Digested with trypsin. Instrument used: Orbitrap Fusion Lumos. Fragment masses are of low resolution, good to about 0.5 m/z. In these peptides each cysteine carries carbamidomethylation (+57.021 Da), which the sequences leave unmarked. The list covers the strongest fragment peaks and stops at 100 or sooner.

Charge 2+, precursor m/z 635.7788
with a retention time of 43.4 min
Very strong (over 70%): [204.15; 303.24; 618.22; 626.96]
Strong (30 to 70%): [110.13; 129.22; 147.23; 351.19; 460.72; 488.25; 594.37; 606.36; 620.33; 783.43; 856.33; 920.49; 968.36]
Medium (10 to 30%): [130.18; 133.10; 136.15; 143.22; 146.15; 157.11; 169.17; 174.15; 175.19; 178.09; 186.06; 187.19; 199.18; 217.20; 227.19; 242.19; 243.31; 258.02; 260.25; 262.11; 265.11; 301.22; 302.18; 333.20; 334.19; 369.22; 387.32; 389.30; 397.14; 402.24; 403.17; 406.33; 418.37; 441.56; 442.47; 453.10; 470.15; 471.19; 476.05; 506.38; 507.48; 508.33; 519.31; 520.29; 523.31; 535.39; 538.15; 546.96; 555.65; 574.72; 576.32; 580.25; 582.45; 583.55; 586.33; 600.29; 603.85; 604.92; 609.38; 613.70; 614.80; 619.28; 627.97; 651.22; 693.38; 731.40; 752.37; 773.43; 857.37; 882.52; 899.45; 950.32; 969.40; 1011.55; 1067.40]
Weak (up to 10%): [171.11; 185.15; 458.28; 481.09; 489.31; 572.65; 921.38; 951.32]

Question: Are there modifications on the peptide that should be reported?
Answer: Yes, this peptide has oxidation to kynurenine on W2.

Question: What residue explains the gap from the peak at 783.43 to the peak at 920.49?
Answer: The gap equals 137.06 and corresponds to histidine (H), which has a residue mass of 137.06.

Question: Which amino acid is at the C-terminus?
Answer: Lysine, i.e. K.

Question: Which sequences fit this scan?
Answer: CW[+3.9949]HYTTDVGK
Probability correct: 90%
Alternatives: none found

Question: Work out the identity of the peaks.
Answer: y1 147.23 | y2 204.15 | y3 303.24 | y4 418.37 | y5 519.31 | y6 620.33 | y7 783.43 | y8 920.49 | y8^2 460.72 | b2 351.19 | b3 488.25 | b4 651.22 | b5 752.37 | b7 968.36 | b8 1067.40 | y1-H2O 129.22 | b2-H2O 333.20 | b3-H2O 470.15 | a1 133.10 | parent-H2O^2 626.96 | H immonium 110.13 | Y immonium 136.15 | b3+i 489.31 | y8+i 921.38 | b7+i 969.40